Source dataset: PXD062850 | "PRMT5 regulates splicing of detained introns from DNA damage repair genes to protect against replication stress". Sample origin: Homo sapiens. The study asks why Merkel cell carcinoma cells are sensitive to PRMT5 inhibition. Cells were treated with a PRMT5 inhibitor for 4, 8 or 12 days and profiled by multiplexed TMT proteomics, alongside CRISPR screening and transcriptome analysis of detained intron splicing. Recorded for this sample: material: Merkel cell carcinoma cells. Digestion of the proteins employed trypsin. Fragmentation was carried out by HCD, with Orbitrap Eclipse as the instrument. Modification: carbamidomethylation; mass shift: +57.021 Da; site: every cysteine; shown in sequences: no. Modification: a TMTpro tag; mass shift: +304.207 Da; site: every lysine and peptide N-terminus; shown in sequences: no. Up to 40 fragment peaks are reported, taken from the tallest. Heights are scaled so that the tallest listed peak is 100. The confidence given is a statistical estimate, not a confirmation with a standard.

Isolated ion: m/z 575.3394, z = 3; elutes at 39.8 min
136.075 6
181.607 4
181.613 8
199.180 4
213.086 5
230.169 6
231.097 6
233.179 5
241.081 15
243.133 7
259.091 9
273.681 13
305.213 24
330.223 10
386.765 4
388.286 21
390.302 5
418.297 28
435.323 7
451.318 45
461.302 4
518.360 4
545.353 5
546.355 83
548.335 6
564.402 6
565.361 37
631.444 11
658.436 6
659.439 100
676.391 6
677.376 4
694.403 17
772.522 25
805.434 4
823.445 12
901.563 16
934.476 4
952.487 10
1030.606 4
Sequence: LQLLEEENK
ID confidence: very strong
Modifications: only the fixed ones
Chemical formula: C64[13C]14H132N14[15N]4O24
Explained intensity: 81%
Bond coverage: 8 of 8
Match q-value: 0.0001
Protein match: Mitochondrial fission factor (MFF, Q9GZY8)
Taxon: Homo sapiens
Observed mass: 1722.996 Da
Residues the ladder does not order: none
Identified fragments:
451.318: y1
565.361: y2
694.403: y3
823.445: y4
952.487: y5
418.297: b1
546.355: b2
659.439: b3
772.522: b4
901.563: b5
1030.606: b6
548.335: y2-NH3
676.391: y3-H2O
677.376: y3-NH3
805.434: y4-H2O
934.476: y5-H2O
390.302: a1
518.360: a2
631.444: a3
231.097: internal EE-CO
241.081: internal EE-H2O
243.133: internal LE
259.091: internal EE
305.213: cleaved tag